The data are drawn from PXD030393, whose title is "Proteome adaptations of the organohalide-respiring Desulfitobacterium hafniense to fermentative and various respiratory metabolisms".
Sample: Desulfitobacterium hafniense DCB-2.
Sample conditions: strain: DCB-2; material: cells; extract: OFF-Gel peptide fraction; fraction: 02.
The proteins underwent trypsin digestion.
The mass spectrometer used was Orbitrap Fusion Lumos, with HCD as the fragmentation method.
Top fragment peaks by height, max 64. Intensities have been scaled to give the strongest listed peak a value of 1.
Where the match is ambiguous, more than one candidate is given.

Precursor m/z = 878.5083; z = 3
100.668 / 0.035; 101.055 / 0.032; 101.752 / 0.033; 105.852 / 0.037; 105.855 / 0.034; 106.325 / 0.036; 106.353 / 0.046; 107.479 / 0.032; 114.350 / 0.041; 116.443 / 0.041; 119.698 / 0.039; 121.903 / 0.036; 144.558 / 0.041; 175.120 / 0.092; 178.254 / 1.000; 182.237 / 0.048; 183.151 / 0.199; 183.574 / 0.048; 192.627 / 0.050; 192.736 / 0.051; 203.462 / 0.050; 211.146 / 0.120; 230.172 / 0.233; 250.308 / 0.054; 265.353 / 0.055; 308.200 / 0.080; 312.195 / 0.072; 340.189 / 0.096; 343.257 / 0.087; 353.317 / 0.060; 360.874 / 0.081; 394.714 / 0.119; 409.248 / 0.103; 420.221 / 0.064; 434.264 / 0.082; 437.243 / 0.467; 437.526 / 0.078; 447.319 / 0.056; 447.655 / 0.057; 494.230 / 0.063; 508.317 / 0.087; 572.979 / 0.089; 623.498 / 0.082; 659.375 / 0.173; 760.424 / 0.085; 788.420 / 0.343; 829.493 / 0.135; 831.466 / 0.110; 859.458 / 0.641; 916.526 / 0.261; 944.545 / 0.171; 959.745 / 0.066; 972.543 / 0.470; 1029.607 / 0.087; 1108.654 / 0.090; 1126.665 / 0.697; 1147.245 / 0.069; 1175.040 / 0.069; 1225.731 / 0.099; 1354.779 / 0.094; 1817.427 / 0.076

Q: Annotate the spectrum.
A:
- y1, 175.12
- internal LP-CO, 183.15
- internal LP, 211.15
- whole tag, 230.17
- internal LPP, 308.20
- internal PLE, 340.19
- b2, 434.26
- internal PPLE, 437.24
- b4, 659.38
- a5, 760.42
- b5, 788.42
- y8, 829.49
- a6, 831.47
- b6, 859.46
- y9, 916.53
- a7, 944.55
- b7, 972.54
- y10, 1029.61
- y11-H2O, 1108.65
- y11, 1126.67
- y12, 1225.73
- y13, 1354.78

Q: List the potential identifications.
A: (tmt)-FGPQEALPPLEVPLSGGNSLLLR
Reliability: 99%